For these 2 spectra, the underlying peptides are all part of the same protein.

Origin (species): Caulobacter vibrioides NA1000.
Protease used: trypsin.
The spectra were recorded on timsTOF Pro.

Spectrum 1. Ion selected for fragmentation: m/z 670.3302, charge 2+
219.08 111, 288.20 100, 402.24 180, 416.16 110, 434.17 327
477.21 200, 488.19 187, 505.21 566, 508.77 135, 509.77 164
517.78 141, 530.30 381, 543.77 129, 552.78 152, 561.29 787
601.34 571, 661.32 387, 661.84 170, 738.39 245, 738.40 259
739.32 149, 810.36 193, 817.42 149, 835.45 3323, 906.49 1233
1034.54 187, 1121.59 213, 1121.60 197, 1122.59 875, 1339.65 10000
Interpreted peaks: [(288.20, "y2"), (402.24, "y3"), (530.30, "y4"), (601.34, "y5"), (738.40, "y6"), (835.45, "y7"), (906.49, "y8"), (1034.54, "y9"), (517.78, "y9(2+)"), (1121.59, "y10"), (561.29, "y10(2+)"), (219.08, "b2"), (434.17, "b4"), (505.21, "b5"), (739.32, "b7"), (810.36, "b8"), (552.78, "y10-NH3(2+)"), (416.16, "b4-H2O"), (488.19, "b5-NH3"), (477.21, "a5"), (661.32, "parent-H2O(2+)"), (1339.65, "parent")]
Peptide call: SMSQAPHAQNLR
Estimated confidence: 99%

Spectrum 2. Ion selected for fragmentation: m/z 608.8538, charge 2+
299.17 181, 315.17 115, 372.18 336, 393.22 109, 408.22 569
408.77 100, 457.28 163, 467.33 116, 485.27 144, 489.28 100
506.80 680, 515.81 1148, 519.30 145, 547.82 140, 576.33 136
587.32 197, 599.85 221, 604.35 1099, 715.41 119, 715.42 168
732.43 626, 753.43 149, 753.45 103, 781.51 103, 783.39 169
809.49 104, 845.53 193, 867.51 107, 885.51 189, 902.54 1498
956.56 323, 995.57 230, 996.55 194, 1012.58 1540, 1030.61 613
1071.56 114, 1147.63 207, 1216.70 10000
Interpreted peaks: [(408.22, "y3"), (604.35, "y5"), (732.43, "y6"), (845.53, "y7"), (902.54, "y8"), (1030.61, "y9"), (515.81, "y9(2+)"), (315.17, "b3"), (372.18, "b4"), (485.27, "b5"), (809.49, "b8"), (956.56, "b9"), (489.28, "y4-H2O"), (587.32, "y5-NH3"), (715.42, "y6-NH3"), (885.51, "y8-NH3"), (457.28, "a5"), (599.85, "parent-H2O(2+)"), (1216.70, "parent"), (299.17, "int QGL")]
Peptide call: SVQGLKPVFNK
Estimated confidence: 99%

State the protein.
Acetyl-CoA acetyltransferase (CCNA_00544, A0A0H3C5Q0).

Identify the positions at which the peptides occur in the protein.
SMSQAPHAQNLR (117-128), SVQGLKPVFNK (226-236).

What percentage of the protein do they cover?
A total of 23 of 391 residues (6%).